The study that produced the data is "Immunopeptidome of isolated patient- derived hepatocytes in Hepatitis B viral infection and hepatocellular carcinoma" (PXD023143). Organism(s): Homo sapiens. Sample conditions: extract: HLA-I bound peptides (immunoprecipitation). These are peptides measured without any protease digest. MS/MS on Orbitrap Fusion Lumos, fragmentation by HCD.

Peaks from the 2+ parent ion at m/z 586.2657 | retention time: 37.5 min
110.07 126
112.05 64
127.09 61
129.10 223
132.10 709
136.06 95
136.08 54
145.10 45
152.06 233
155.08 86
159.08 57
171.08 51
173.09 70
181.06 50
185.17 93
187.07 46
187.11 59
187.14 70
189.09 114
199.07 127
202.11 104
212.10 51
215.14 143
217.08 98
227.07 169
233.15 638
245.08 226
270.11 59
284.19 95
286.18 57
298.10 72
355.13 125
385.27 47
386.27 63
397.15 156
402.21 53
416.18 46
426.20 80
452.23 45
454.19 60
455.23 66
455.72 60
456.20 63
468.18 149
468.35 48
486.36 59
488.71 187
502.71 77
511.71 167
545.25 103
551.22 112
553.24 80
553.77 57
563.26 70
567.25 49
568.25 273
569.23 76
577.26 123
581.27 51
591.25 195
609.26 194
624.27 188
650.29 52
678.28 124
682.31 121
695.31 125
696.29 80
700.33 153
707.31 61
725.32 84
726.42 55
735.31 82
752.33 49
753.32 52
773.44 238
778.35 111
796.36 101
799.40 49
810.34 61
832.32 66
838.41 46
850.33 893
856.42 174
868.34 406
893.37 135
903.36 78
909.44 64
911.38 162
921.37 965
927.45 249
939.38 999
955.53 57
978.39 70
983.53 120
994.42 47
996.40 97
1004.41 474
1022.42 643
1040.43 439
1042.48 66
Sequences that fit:
1) EDAGVHSGDATL 99%
Theoretical neutral mass: 1170.5153 Da
Precursor error: +1.3 ppm
Intensity explained: 63%
Precursor neutral mass: 1170.517 Da
Peak labels: immonium H (110.07); y1 (132.10); internal AT-CO (145.10); internal AT-H2O (155.08); internal DA-CO (159.08); internal AT (173.09); internal DA (187.07); y2-H2O (215.14); a2 (217.08); b2-H2O (227.07); y2 (233.15); b2 (245.08); y3-H2O (286.18); b3-H2O (298.10); b4-H2O (355.13); internal HSGD (397.15); b5-H2O (454.19); y10-H2O++ (455.23); b11-H2O++ (511.71); y6-H2O (545.25); precursor-H2O++ (577.26); a6 (581.27); b6-H2O (591.25); b6 (609.26); b7-H2O (678.28); y7-H2O (682.31); b7 (696.29); y7 (700.33); a8 (725.32); b8-H2O (735.31); b8 (753.32); y8 (799.40); y9-H2O (838.41); b9-H2O (850.33); y9 (856.42); b9 (868.34); y10-H2O (909.44); b10-H2O (921.37); y10 (927.45); b10 (939.38); b11-H2O (1022.42); b11 (1040.43); y11 (1042.48)